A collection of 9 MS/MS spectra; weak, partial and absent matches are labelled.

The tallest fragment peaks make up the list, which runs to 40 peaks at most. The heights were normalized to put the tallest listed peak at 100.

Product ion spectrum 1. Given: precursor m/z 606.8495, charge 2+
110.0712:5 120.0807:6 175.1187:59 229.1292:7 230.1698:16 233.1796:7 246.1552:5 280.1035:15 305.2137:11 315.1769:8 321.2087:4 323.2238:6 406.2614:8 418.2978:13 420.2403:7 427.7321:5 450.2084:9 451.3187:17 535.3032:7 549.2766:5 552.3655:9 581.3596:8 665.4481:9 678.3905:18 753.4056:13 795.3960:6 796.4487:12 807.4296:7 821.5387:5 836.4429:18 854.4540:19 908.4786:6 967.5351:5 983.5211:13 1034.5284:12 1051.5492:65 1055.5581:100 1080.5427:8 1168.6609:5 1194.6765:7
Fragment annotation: y(1) 175.12 | y(2) 246.16 | y(6) 678.39 | y(7) 807.43 | b(1) 406.26 | b(2) 535.30 | b(4) 753.41 | b(5) 854.45 | b(6) 967.54 | y(2)-17 229.13 | b(5)-18 836.44 | imm(F) 120.08 | tag ion 305.21
Peptide matches:
#1 (+304.21)-TEAFTIAR: 85%
#2 something unlisted: 15%
Elemental formula: C48[13C]7H90N12[15N]2O16
Calculated monoisotopic mass: 1211.6835 Da
Error: +0.8 ppm
Intensity explained: 33%
Bonds covered: 6 of 7

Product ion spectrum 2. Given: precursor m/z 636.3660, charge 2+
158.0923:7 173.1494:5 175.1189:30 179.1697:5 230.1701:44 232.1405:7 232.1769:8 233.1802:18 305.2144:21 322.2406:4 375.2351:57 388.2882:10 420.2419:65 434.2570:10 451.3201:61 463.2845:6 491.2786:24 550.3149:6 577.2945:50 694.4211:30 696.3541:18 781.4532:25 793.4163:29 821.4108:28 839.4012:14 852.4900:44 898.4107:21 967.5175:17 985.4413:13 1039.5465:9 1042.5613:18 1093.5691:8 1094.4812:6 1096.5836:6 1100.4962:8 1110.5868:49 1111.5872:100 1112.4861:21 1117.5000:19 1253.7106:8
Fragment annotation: -
Peptide matches: unassigned

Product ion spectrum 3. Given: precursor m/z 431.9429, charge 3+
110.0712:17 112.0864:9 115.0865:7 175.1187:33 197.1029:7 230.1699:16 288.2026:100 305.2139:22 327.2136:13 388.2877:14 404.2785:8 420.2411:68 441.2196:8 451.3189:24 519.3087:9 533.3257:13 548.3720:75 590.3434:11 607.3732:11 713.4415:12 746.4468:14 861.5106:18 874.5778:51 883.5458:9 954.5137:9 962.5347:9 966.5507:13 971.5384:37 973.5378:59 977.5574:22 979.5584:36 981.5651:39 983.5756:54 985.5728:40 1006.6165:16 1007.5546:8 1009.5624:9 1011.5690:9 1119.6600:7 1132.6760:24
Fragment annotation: -
Peptide matches: unassigned

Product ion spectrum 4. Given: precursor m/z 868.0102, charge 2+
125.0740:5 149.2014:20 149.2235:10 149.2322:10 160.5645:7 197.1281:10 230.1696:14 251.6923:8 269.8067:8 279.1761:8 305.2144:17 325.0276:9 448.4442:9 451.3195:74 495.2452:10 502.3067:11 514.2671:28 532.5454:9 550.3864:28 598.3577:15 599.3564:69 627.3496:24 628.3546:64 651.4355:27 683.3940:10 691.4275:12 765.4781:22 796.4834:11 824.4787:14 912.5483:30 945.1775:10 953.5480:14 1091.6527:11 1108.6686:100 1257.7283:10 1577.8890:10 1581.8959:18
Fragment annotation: -
Peptide matches: no peptide assigned

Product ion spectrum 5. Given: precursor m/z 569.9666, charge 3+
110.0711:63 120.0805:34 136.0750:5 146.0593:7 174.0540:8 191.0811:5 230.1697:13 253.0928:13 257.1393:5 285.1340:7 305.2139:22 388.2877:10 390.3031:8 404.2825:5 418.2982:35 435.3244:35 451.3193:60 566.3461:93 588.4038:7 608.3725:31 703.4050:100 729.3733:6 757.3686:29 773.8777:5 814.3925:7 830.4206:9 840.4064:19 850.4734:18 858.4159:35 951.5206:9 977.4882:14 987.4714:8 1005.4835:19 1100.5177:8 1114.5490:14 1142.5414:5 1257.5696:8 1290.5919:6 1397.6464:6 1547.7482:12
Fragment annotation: -
Peptide matches: none found

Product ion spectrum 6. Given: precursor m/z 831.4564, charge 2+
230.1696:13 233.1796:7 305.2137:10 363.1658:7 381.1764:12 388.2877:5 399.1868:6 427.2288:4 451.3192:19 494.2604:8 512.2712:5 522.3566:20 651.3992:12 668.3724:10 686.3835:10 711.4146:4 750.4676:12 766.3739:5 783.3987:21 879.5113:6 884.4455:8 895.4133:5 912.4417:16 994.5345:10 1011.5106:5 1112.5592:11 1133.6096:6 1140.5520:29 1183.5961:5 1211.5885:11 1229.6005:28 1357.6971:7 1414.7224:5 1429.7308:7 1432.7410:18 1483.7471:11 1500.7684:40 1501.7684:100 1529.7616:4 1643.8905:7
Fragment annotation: y(1) 451.32 | y(2) 522.36 | y(3) 651.40 | y(4) 750.47 | y(5) 879.51 | b(4) 783.40 | b(5) 912.44 | b(6) 1011.51 | b(7) 1140.55 | b(8) 1211.59 | a(3) 668.37 | a(5) 884.45 | a(7) 1112.56 | a(8) 1183.60 | tag ion 305.21
Peptide matches:
#1 (+304.21)-MPYSEVEAK(+304.21): 85%
#2 something unlisted: 15%
Elemental formula: C62[13C]14H122N12[15N]4O22S
Calculated monoisotopic mass: 1660.8991 Da
Error: -0.5 ppm
Intensity explained: 37%
Bonds covered: 5 of 8

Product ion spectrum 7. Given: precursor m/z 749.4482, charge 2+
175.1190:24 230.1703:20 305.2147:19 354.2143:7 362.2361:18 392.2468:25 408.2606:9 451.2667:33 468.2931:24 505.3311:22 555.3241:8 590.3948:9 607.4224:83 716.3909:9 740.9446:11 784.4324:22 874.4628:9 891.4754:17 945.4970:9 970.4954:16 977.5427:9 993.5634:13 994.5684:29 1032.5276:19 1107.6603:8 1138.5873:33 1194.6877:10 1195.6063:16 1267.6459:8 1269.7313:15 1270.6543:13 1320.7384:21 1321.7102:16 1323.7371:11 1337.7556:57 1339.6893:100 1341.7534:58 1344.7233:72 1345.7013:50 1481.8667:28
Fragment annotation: y(1) 175.12 | y(2) 607.42 | y(6) 993.56 | b(1) 392.25 | b(2) 505.33 | b(6) 891.48 | y(2)-17 590.39 | tag ion 305.21
Peptide matches:
#1 (+304.21)-SLPSSDK(+304.21)R: 60%
#2 something unlisted: 40%

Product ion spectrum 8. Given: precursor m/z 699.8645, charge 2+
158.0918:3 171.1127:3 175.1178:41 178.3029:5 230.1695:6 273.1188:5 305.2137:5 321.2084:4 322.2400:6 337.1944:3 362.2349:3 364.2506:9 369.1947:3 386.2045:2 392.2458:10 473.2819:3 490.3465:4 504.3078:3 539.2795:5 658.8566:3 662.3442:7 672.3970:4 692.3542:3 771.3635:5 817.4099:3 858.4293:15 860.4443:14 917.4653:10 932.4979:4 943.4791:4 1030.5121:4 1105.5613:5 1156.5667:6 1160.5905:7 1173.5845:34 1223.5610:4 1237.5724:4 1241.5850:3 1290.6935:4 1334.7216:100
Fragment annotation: y(1) 175.12 | y(6) 662.34 | y(8) 860.44 | b(1) 392.25 | b(2) 539.28 | y(1)-17 158.09 | y(2)-17 273.12 | y(3)-17 386.20 | y(9)-64 943.48 | b(7)-64 932.50 | a(1) 364.25 | tag ion 305.21
Peptide matches:
#1 (+304.21)-SM(+15.99)PTSTALDR: 70%
#2 something unlisted: 30%

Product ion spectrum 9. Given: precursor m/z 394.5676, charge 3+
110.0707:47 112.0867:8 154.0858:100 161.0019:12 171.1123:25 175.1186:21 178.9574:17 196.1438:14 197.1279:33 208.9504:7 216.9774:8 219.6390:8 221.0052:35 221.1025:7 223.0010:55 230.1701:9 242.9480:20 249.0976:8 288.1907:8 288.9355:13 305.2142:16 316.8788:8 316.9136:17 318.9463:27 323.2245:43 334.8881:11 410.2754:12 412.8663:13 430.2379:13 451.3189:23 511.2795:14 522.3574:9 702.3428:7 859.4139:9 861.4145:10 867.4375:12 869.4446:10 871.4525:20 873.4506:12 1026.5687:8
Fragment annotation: -
Peptide matches: not identified

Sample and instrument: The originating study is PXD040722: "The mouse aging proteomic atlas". The sample comes from Mus musculus. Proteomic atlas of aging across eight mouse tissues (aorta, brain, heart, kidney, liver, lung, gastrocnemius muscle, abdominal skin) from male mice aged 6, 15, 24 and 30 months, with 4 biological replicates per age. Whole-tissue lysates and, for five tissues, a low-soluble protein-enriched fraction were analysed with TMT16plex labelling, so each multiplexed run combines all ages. Protease used: trypsin. Run on Orbitrap Fusion Lumos.